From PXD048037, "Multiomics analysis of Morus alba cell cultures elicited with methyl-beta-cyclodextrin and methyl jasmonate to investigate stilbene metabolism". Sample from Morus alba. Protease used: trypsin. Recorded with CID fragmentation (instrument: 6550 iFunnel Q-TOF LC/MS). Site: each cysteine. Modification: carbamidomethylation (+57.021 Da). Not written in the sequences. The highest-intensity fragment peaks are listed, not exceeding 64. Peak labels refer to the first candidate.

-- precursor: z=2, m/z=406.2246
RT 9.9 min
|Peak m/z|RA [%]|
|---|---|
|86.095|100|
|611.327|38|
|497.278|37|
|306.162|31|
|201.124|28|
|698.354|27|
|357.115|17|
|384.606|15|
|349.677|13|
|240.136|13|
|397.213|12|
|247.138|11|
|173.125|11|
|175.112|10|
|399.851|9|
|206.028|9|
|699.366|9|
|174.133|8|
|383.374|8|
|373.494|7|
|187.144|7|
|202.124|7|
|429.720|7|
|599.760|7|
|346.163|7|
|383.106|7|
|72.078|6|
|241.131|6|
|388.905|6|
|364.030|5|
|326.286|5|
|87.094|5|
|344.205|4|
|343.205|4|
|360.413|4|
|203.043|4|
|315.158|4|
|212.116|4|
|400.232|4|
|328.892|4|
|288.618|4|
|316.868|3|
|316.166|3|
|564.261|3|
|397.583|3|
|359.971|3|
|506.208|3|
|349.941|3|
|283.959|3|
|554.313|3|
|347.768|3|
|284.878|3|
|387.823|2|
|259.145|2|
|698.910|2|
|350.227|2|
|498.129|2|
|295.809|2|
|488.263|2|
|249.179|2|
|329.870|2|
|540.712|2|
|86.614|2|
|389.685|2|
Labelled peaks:
| m/z | ion |
|---|---|
| 86.095 | imm. L/I |
| 173.125 | a2 |
| 201.124 | b2 |
| 240.136 | b3-H2O |
| 306.162 | y7²⁺ |
| 343.205 | y3 |
| 349.677 | y8²⁺ |
| 397.213 | precursor-H2O²⁺ |
| 400.232 | y4 |
| 497.278 | y5 |
| 554.313 | y6 |
| 611.327 | y7 |
| 698.354 | y8 |
Candidate: LSGGPGPAR, confident, 99%
Mods: none; Precursor mass error: -0.2 ppm; Intensity explained: 55%; Bonds covered: 6 of 8; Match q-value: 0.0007; Neutral mass: 810.435 Da